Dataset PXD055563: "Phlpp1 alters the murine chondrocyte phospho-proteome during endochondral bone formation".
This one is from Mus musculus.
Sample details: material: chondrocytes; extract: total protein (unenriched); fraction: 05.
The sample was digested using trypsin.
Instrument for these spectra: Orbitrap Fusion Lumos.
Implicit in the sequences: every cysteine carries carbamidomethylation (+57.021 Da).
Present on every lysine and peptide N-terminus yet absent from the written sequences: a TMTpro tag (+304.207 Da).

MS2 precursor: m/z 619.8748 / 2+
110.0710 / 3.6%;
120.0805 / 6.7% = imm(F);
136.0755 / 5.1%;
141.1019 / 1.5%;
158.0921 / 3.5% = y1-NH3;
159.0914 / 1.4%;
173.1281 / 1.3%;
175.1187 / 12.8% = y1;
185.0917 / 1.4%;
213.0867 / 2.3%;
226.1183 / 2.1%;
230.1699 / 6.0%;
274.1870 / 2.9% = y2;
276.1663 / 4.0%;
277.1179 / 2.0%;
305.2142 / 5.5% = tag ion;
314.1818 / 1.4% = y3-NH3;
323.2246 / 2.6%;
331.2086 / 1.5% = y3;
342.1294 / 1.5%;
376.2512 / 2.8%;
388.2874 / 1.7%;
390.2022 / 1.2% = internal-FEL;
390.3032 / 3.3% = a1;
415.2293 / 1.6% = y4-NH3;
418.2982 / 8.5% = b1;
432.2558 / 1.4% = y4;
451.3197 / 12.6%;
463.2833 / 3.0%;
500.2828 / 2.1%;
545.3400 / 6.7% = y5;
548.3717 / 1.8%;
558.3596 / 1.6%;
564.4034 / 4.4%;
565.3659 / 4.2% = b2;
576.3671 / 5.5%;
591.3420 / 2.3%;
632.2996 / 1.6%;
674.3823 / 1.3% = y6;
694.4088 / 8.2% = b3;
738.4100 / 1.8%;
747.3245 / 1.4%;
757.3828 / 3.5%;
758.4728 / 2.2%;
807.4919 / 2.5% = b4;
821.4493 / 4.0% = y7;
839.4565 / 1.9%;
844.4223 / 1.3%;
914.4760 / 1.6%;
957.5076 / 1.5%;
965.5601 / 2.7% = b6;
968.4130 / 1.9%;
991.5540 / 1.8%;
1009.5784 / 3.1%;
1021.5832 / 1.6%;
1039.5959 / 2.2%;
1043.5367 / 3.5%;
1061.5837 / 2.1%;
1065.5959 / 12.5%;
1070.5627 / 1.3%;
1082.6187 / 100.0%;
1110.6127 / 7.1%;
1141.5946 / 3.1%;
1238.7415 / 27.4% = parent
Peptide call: LFELTGVR [firm, 99%]
Modifications: only the fixed ones
Elemental formula: C51[13C]7H96N12[15N]2O15
Precursor mass error: -0.4 ppm
Intensity explained: 32%
Bonds covered: 7 of 7
Taxon: Mus musculus
Neutral mass: 1237.735 Da